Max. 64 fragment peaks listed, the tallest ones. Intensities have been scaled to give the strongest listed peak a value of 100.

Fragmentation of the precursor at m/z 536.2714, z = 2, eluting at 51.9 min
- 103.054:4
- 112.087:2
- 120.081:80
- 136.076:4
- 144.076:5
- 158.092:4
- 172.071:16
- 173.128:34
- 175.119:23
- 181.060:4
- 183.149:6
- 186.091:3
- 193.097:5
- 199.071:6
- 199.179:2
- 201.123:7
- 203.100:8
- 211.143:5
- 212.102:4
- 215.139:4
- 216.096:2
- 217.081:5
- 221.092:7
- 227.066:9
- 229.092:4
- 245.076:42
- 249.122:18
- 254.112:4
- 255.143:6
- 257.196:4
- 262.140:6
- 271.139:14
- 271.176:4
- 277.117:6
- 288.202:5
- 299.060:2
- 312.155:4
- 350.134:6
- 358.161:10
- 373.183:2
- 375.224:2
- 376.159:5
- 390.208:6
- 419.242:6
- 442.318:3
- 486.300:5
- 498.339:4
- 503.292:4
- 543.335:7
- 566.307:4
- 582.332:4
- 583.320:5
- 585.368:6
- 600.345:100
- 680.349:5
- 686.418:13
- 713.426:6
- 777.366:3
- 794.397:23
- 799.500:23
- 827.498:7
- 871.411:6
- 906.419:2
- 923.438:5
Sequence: SLGYEFIDK
Reliability: strong
Modifications: none
Formula: C50H74N10O16
Theoretical neutral mass: 1070.5284 Da
Error: -0.2 ppm
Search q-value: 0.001
Residues whose order the peaks leave open: S1-L2, G3-F6, D8-K9
Peak annotations:
- 103.054:4 "none"
- 112.087:2 "none"
- 120.081:80 "immonium F"
- 136.076:4 "immonium Y"
- 144.076:5 "none"
- 158.092:4 "none"
- 172.071:16 "none"
- 173.128:34 "a2"
- 175.119:23 "none"
- 181.060:4 "none"
- 183.149:6 "none"
- 186.091:3 "none"
- 193.097:5 "none"
- 199.071:6 "none"
- 199.179:2 "none"
- 201.123:7 "b2"
- 203.100:8 "none"
- 211.143:5 "none"
- 212.102:4 "none"
- 215.139:4 "none"
- 216.096:2 "none"
- 217.081:5 "none"
- 221.092:7 "none"
- 227.066:9 "none"
- 229.092:4 "none"
- 245.076:42 "none"
- 249.122:18 "none"
- 254.112:4 "none"
- 255.143:6 "none"
- 257.196:4 "none"
- 262.140:6 "y2"
- 271.139:14 "none"
- 271.176:4 "none"
- 277.117:6 "none"
- 288.202:5 "none"
- 299.060:2 "none"
- 312.155:4 "none"
- 350.134:6 "int. GYE"
- 358.161:10 "none"
- 373.183:2 "none"
- 375.224:2 "y3"
- 376.159:5 "none"
- 390.208:6 "none"
- 419.242:6 "none"
- 442.318:3 "none"
- 486.300:5 "none"
- 498.339:4 "none"
- 503.292:4 "none"
- 543.335:7 "none"
- 566.307:4 "none"
- 582.332:4 "none"
- 583.320:5 "none"
- 585.368:6 "none"
- 600.345:100 "none"
- 680.349:5 "none"
- 686.418:13 "none"
- 713.426:6 "none"
- 777.366:3 "none"
- 794.397:23 "none"
- 799.500:23 "none"
- 827.498:7 "none"
- 871.411:6 "y7"
- 906.419:2 "none"
- 923.438:5 "none"
Probable second peptide in the scan: NGVLTVTIPR (2+), giving b2 172.07, y1 175.12, b3 271.14, y4 486.30, y5 585.37, y6 686.42, y7 799.50

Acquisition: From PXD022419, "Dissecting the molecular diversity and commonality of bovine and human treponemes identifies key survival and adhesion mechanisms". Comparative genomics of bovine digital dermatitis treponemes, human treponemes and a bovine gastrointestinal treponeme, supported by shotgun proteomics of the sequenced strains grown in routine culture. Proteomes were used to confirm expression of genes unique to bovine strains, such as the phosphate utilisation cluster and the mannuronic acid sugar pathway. Conditions of this sample: material: cell pellet. Proteolysis: trypsin. Data were collected on Q Exactive.